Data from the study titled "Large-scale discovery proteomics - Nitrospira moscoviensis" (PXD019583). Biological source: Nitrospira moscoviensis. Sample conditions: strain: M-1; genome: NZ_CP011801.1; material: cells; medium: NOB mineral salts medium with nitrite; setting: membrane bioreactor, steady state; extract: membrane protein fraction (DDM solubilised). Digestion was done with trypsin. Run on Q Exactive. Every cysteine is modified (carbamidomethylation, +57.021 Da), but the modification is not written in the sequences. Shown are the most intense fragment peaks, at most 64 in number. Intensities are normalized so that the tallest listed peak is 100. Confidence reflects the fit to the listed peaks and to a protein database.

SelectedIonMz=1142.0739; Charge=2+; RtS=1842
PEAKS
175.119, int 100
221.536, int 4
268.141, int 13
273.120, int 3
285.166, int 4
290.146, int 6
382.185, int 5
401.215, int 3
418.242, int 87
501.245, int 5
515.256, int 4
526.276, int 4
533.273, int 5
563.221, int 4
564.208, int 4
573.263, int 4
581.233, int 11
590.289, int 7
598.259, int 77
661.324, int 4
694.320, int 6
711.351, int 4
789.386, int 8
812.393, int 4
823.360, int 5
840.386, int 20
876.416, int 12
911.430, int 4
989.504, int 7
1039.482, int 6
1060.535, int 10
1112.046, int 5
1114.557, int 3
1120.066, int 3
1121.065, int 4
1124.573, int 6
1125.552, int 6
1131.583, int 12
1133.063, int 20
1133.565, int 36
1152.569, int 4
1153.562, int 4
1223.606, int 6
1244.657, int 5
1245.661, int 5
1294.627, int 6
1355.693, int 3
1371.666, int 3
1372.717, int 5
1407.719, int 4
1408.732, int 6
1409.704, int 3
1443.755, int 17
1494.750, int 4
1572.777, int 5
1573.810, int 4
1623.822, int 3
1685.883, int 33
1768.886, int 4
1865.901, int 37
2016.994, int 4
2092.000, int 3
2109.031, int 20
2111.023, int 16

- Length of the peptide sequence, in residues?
  Peptide length = 22 residues.

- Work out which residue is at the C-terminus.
  Arginine [R].

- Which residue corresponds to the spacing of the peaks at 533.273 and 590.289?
  With a residue mass of 57.021, glycine (G) matches the gap of 57.016.

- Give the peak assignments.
  175.119 = y1, 418.242 = y3, 598.259 = b5, 1865.901 = b19, 1133.565 = prec-NH3 2+, 1685.883 = y17, 1133.063 = prec-H2O 2+, 840.386 = b7, 2109.031 = b21, 1443.755 = y15, 268.141 = b2, 1131.583 = y12, 876.416 = y9, 581.233 = b5-NH3, 1060.535 = y11, 789.386 = y8, 989.504 = y10, 590.289 = y5, 290.146 = y2, 1408.732 = b13 isotope, 1294.627 = b12, 1223.606 = b11, 1124.573 = a10, 694.320 = b6-NH3, 1039.482 = b9, 382.185 = b3, 1245.661 = y13 isotope, 1244.657 = y13, 823.360 = b7-NH3, 1372.717 = y14, 533.273 = y4, 812.393 = a7, 1153.562 = b10 isotope, 1152.569 = b10, 1494.750 = b14, 1407.719 = b13, 573.263 = y5-NH3, 911.430 = b8, 515.256 = y4-H2O, 711.351 = b6, 661.324 = y6, 1355.693 = y14-NH3, 273.120 = y2-NH3, 2092.000 = b21-NH3, 401.215 = y3-NH3, 1114.557 = y12-NH3

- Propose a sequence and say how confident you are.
  #1 [Gln->pyro-Glu]-QRNTDLEAQLAALSGAAGDKDR	near certain

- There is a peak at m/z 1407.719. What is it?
  The ion at m/z 1407.719 is b13, corresponding to the first 13 residues (QRNTDLEAQLAAL), charge 1+.

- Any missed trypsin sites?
  Yes, 2: after R2 and K20.